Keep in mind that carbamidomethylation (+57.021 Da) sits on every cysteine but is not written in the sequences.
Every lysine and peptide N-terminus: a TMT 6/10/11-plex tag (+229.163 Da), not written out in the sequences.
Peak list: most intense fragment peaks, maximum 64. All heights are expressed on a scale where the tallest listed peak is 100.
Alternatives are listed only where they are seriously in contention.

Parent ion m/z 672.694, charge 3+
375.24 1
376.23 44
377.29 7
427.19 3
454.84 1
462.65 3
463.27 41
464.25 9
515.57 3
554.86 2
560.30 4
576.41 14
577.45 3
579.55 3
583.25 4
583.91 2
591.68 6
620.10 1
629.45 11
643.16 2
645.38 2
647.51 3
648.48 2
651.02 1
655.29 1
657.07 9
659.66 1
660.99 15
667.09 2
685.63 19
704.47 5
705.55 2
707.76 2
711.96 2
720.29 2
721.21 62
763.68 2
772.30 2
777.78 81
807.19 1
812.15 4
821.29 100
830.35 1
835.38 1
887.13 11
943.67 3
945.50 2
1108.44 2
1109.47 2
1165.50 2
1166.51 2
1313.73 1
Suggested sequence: no peptide assigned
Precursor neutral mass: 2015.060 Da

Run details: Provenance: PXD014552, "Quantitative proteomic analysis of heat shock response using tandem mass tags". Source species: Saccharomyces cerevisiae. Reduction (TCEP), alkylation (iodoacetamide), chloroform-methanol cleanup, trypsin digestion, Sep-Pak desalting, TMT 2-plex labelling, basic-pH C18 fractionation into super-fractions, nano-LC C18 on Orbitrap Fusion/Lumos with CID MS2 ion trap and SPS-HCD MS3 (multinotch). Conditions of this sample: run type: fraction series; method: TMT 2-plex, multinotch SPS-MS3, Orbitrap Fusion; fraction: super-fraction 1. Fragments were measured at unit resolution, so match them within 0.5 m/z.